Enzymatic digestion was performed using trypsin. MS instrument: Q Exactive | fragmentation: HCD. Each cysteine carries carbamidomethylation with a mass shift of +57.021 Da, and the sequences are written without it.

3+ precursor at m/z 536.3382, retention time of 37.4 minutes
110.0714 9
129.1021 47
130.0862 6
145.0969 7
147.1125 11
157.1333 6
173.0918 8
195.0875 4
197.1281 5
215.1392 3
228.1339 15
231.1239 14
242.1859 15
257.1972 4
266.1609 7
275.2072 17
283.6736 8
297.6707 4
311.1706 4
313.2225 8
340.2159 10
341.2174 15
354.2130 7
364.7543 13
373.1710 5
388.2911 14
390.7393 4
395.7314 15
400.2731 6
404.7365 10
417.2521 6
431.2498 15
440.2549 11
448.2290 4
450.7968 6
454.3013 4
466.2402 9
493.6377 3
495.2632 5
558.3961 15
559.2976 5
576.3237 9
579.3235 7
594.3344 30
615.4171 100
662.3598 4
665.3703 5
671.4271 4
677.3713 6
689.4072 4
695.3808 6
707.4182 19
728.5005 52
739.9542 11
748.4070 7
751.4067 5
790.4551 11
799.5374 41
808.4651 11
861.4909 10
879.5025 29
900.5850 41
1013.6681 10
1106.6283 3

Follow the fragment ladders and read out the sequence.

The precursor at m/z 536.3382 with charge 3+ has a neutral mass of 1605.993 Da.

y series, read from the C-terminus, starting from water plus a proton (19.018):
y1 147.1125: +128.0947 = K
y2 275.2072: +128.0947 = K
y3 388.2911: +113.0839 = L/I
y5 558.3961: +170.1050 = a gap (could be A + V, or G + L/I, in either order)
y6 615.4171: +57.0210 = G
y7 728.5005: +113.0834 = L/I
y8 799.5374: +71.0369 = A
y9 900.5850: +101.0476 = T
y10 1013.6681: +113.0831 = L/I
Interval from the last y ion to the full peptide (MH+): 593.33 = an unread stretch

From the N-terminus, the b series, with one proton (1.007) as its origin:
b2 266.1609: +265.1536 = a gap (could be H + K, in either order)
b? 495.2632: +229.1023 = a gap (could be Q + T, in either order)
b? 594.3344: +99.0712 = V
b? 707.4182: +113.0838 = L/I
b? 808.4651: +101.0469 = T
b? 879.5025: +71.0374 = A
b? 1106.6283: +227.1258 = a gap (could be A + R, or L/I + N, or Q + V, in either order)

Between the cleavages of b 1106.6283 and y 558.3961, by the precursor mass: 57.02 = G
Between the cleavages of b 1106.6283 and y 388.2911, by the precursor mass: 113.09 = L/I

Putting the steps together: [gap 265.1536][gap 229.1023]VLTALGGLLKK. This is not a full sequence. I and L are not distinguished.

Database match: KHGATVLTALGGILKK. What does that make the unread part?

Gap 265.1536 -> KH (265.154)
Gap 229.1023 -> GAT (229.106)
Peptide mass: 1605.993 Da (calculated).

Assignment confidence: almost certain, 99%
Ion assignments: 147.11 [y1 +K], 275.21 [y2 +K], 388.29 [y3 +L], 558.40 [y5 +GI], 615.42 [y6 +G], 728.50 [y7 +L], 364.75 [y7^2], 799.54 [y8 +A], 400.27 [y8^2], 900.59 [y9 +T], 450.80 [y9^2], 1013.67 [y10 +L], 671.43 [y14^2], 739.95 [y15^2 +H], 493.64 [y15^3], 266.16 [b2 +KH], 495.26 [b5 +GAT], 594.33 [b6 +V], 297.67 [b6^2], 707.42 [b7 +L], 354.21 [b7^2], 808.47 [b8 +T], 404.74 [b8^2], 879.50 [b9 +A], 440.25 [b9^2], 1106.63 [b12 +LGG], 129.10 [y1-H2O], 130.09 [y1-NH3], 257.20 [y2-H2O], 576.32 [b6-H2O], 689.41 [b7-H2O], 790.46 [b8-H2O], 395.73 [b8-H2O^2], 861.49 [b9-H2O], 431.25 [b9-H2O^2], 145.10 [int. AT-CO], 173.09 [int. AT], 195.09 [int. HG], 197.13 [int. LT-H2O], 215.14 [int. LT], 228.13 [int. LGG], 242.19 [int. LK], 341.22 [int. LGGI], 110.07 [Imm-H]